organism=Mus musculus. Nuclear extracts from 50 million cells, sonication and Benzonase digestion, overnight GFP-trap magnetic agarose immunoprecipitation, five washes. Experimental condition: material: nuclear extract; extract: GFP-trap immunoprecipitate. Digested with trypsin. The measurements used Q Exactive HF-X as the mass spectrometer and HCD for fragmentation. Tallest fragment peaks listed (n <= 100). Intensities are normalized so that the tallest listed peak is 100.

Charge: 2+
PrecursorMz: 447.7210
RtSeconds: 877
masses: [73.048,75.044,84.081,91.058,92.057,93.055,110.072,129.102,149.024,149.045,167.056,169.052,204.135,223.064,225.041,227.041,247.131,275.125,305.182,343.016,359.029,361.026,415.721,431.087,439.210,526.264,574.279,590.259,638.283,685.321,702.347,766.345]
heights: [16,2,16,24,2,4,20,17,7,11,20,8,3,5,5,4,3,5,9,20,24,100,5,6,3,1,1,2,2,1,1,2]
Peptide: KQM[+15.9949]ADTGK
Probability correct: 90%
Competing matches: none
Modified residues: oxidation on M3
Chemical formula: C35H63N11O14S
Mass error: -0.2 ppm
Share of listed intensity explained: 17%
Source protein: Heterogeneous nuclear ribonucleoprotein U (Hnrnpu, Q8VEK3)
Species: Mus musculus
Measured neutral mass: 893.427 Da
Ions assigned: Imm-K-17 84.081, y1-18 129.102, y2 204.135, y3 305.182, p-64^2 415.721, p-17^2 439.210, b5-64 526.264, b5 590.259, y6 638.283, y7-64 702.347, y7 766.345